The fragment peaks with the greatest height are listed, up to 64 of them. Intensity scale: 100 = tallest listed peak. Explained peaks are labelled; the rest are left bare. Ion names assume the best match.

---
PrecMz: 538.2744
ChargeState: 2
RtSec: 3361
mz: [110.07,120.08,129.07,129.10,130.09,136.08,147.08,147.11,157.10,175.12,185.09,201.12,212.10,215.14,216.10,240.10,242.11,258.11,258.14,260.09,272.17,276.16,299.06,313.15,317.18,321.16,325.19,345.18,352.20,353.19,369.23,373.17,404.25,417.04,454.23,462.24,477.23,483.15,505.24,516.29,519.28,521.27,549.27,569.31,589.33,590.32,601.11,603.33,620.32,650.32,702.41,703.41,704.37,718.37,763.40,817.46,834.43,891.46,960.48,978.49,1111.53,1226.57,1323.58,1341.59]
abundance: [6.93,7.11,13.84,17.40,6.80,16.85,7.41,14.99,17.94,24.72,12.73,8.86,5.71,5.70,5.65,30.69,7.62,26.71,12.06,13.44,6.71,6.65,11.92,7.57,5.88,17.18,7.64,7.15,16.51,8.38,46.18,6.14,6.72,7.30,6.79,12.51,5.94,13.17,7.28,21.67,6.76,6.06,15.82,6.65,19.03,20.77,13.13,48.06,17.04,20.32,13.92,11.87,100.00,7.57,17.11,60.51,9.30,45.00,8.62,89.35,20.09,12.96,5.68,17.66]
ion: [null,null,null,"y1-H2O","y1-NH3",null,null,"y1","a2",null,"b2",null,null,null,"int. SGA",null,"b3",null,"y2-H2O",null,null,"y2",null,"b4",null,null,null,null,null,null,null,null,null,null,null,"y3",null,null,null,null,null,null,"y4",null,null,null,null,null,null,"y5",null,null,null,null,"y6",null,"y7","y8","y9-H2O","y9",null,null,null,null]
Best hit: PSGALTSWEK - 99%
PTMs: none
Chemical formula: C48H74N12O16
Intensity explained: 30%
Order taken from the database: none

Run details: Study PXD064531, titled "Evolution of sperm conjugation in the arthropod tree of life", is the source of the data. The sample: organism: Cuerna striata; material: spermatostyles (pooled from several males); extract: SDS-PAGE gel slice, in-gel tryptic digest; fraction: gel slice 4. The digestion used trypsin. Mass spectrometer used: Orbitrap Fusion Lumos.